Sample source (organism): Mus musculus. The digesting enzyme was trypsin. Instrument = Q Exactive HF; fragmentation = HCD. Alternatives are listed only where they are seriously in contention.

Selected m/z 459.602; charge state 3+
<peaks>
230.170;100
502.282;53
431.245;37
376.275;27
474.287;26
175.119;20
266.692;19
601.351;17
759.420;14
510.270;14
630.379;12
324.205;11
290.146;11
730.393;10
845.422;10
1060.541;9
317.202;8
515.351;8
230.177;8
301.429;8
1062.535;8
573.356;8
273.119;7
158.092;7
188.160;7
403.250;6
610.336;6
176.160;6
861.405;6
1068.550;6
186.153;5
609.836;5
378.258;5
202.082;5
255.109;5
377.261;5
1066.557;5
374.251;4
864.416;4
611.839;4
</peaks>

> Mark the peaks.
230.170	whole tag
502.282	b3
431.245	b2
376.275	y1
474.287	a3
266.692	y2^2
601.351	b4
759.420	y4-17
630.379	y3-17
324.205	y3^2
730.393	b5
845.422	b6
317.202	b1
515.351	y2-17
573.356	a4
403.250	a2

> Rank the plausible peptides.
[TMT6plex]-SNAVEDRK[TMT6plex]
Match confidence: almost certain
Close rivals: nothing close

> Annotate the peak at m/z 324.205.
The annotation at m/z 324.205 is y3^2, which stands for the last 3 residues (DRK), charge 2+.

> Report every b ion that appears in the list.
b1, b2, b3, b4, b5 and b6.

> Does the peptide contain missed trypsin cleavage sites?
The peptide has 1, after R7.

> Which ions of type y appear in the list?
y1, y2 and y3.